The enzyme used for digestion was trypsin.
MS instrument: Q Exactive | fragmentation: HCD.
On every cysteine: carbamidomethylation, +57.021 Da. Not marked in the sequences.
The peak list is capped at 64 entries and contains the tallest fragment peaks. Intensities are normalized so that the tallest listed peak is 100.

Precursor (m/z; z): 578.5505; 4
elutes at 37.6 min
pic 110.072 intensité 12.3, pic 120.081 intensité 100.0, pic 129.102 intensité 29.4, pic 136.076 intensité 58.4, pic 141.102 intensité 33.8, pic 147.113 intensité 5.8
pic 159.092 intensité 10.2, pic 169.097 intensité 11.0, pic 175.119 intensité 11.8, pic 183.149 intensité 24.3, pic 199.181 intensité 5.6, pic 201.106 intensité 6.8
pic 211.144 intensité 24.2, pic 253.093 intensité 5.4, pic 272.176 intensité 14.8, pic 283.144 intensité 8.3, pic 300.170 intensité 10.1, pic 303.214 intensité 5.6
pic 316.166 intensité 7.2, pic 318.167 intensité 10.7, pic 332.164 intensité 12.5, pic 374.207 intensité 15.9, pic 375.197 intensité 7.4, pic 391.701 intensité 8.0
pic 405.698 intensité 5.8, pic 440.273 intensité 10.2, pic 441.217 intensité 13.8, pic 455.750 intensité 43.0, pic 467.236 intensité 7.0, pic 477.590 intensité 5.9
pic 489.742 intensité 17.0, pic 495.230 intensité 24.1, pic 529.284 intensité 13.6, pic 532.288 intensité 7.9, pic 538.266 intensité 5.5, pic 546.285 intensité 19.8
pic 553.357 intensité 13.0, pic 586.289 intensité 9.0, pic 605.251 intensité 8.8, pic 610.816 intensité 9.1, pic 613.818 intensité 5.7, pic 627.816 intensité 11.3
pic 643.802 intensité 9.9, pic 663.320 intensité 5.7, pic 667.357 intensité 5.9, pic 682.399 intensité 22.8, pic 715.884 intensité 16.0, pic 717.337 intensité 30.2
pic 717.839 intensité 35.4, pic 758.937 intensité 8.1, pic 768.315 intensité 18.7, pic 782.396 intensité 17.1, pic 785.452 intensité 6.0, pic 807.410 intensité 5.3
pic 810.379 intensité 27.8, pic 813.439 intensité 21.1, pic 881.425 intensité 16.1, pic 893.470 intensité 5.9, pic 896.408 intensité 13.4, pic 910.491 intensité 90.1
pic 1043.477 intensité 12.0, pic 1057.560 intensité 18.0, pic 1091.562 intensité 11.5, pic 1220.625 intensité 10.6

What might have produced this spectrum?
{"NKDHPAFAPLYFPMELHRK": 0.99}

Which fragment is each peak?
* 120.081 = imm(F)
* 910.491 = y7
* 136.076 = imm(Y)
* 455.750 = y7(2+)
* 141.102 = internal PA-CO
* 129.102 = y1-H2O
* 183.149 = internal PL-CO
* 211.144 = internal PL
* 495.230 = b4
* 682.399 = y5
* 813.439 = y6
* 546.285 = b10(2+)
* 1057.560 = y8
* 489.742 = b9(2+)
* 881.425 = b8
* 715.884 = y11(2+)
* 374.207 = internal PLY
* 441.217 = b8(2+)
* 529.284 = y8(2+)
* 553.357 = y4
* 332.164 = b6(2+)
* 110.072 = imm(H)
* 1091.562 = b10
* 627.816 = b11(2+)
* 169.097 = internal PA
* 1220.625 = y9
* 440.273 = y3
* 610.816 = y9(2+)
* 316.166 = internal PAF
* 467.236 = a4
* 893.470 = y7-NH3
* 477.590 = y11(3+)
* 667.357 = y10(2+)
* 405.698 = b7(2+)
* 147.113 = y1
* 663.320 = b6
* 303.214 = y2
* 253.093 = internal DH

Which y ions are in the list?
y1, y2, y3, y4, y5, y6, y7, y8, y9, y10 and y11.

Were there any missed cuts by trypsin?
Uncut after K2 and R18; total 2.